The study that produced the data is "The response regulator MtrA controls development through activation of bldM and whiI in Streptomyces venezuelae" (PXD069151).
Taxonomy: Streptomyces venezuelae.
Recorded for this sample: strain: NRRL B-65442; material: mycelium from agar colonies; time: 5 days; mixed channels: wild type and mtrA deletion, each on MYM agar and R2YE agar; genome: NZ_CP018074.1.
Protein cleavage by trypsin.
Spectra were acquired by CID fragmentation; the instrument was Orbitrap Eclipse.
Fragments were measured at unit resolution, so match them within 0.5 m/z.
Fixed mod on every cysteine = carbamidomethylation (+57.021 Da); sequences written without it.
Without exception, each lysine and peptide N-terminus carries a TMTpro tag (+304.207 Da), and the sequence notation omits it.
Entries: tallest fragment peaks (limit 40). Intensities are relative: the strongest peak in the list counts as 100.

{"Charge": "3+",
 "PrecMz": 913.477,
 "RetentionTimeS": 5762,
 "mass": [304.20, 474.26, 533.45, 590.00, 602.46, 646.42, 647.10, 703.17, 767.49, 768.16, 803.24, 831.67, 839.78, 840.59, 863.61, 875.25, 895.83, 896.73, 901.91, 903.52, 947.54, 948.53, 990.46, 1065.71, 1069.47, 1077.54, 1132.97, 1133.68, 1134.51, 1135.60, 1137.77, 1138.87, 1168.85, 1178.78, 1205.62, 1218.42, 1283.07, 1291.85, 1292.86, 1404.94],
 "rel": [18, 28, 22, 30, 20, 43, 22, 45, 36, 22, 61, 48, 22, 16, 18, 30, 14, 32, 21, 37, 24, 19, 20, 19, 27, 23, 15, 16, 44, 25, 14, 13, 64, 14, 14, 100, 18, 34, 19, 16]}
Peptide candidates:
#1 LSFEQGVLILEAGSSDDAQAVER [confident]
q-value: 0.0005
Measured neutral mass: 2737.409 Da
Order taken from the database: L1-V7, D16-A18
Interpreted peaks: 304.20 -> y2; 474.26 -> y4; 602.46 -> y5; 903.52 -> y8; 990.46 -> y9; 1077.54 -> y10; 1134.51 -> y11; 1205.62 -> y12; 1065.71 -> b7; 533.45 -> b7 2+; 1178.78 -> b8; 590.00 -> b8 2+; 1291.85 -> b9; 646.42 -> b9 2+; 1404.94 -> b10; 703.17 -> b10 2+; 767.49 -> b11 2+; 803.24 -> b12 2+; 831.67 -> b13 2+; 875.25 -> b14 2+; 1069.47 -> b18 2+; 1132.97 -> b19 2+; 1168.85 -> b20 2+; 1218.42 -> b21 2+; 1283.07 -> b22 2+; 1135.60 -> y11 isotope; 1292.86 -> b9 isotope